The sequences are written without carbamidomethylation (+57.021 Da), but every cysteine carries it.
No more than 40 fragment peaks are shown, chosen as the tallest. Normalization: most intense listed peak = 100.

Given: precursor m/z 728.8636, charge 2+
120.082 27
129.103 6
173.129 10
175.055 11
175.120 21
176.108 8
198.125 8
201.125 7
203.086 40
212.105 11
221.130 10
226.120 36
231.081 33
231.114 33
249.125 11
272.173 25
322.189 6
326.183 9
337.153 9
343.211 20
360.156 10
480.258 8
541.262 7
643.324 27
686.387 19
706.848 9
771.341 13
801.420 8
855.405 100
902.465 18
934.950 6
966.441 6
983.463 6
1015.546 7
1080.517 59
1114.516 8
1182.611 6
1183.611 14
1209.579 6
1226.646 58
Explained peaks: y1 = 175.120 | y3 = 343.211 | y6 = 686.387 | y7 = 801.420 | y8 = 902.465 | y9 = 1015.546 | y11 = 1226.646 | b2 = 231.081 | b7 = 771.341 | b10 = 1114.516 | y3-NH3 = 326.183 | a2 = 203.086 | int. PNITD = 541.262
Proposed peptides: {"M[Oxidation]T[Dehydrated]PNITDITEPAR": "90%"}
Mods: oxidation on M1 and dehydration on T2 | Molecular formula: C61H101N17O22S | Matched intensity: 35% | Bond coverage: 7 of 12 | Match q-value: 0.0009 | Neutral mass: 1455.713 Da | Residues whose order the peaks leave open: M1-T2, P3-N4, I8-E10, P11-A12

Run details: Species sampled: Arabidopsis thaliana. Recorded for this sample: strain: Col-0; genotype: wild type; material: seedlings (cotyledons); treatment: lincomycin; time: 6 days after sowing; extract: soluble protein fraction. Proteins were proteolysed with trypsin. Note that the instrument was Q Exactive.